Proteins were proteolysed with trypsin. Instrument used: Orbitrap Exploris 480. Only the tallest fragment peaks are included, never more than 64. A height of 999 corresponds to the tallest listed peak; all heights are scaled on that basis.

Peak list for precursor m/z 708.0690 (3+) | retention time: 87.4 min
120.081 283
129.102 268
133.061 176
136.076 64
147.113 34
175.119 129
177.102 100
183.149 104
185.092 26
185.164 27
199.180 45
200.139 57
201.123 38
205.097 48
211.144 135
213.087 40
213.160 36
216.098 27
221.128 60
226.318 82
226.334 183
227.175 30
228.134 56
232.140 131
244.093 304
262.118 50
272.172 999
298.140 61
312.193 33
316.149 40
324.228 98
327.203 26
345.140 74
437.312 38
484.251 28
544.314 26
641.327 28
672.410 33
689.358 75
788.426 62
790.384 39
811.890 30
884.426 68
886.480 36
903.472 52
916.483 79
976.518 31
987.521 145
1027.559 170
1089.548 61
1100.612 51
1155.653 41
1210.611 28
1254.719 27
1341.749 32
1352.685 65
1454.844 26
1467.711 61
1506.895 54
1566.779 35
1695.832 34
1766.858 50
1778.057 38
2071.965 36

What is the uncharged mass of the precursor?
Computed: 2121.185 Da. Method: (m/z − 1.00728) × 3.

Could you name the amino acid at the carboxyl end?
Arginine [R].

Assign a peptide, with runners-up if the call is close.
DQTPLILSVKPSFLVPDPR (prob. 0.99)

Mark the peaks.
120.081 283 immonium F
129.102 268 unknown
133.061 176 unknown
136.076 64 unknown
147.113 34 unknown
175.119 129 y1
177.102 100 unknown
183.149 104 int(PL-CO)
185.092 26 int(PS)
185.164 27 int(LV-CO)
199.180 45 int(LI-CO)
200.139 57 unknown
201.123 38 int(LS)
205.097 48 unknown
211.144 135 int(PL)
213.087 40 int(PD)
213.160 36 int(LV)
216.098 27 a2
221.128 60 unknown
226.318 82 unknown
226.334 183 unknown
227.175 30 int(LI)
228.134 56 unknown
232.140 131 unknown
244.093 304 b2
262.118 50 unknown
272.172 999 y2
298.140 61 unknown
312.193 33 int(TPL)
316.149 40 unknown
324.228 98 int(PLI)
327.203 26 unknown
345.140 74 b3
437.312 38 int(PLIL)
484.251 28 y4
544.314 26 int(PSFLV)
641.327 28 unknown
672.410 33 unknown
689.358 75 unknown
788.426 62 unknown
790.384 39 unknown
811.890 30 unknown
884.426 68 unknown
886.480 36 unknown
903.472 52 unknown
916.483 79 unknown
976.518 31 unknown
987.521 145 unknown
1027.559 170 y9
1089.548 61 unknown
1100.612 51 unknown
1155.653 41 y10
1210.611 28 unknown
1254.719 27 y11
1341.749 32 y12
1352.685 65 unknown
1454.844 26 y13
1467.711 61 unknown
1506.895 54 unknown
1566.779 35 unknown
1695.832 34 unknown
1766.858 50 unknown
1778.057 38 y16
2071.965 36 unknown

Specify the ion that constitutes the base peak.
Identity of m/z 272.172: y2 - the last 2 residues (PR), charge 1+.

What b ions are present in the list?
b2 and b3.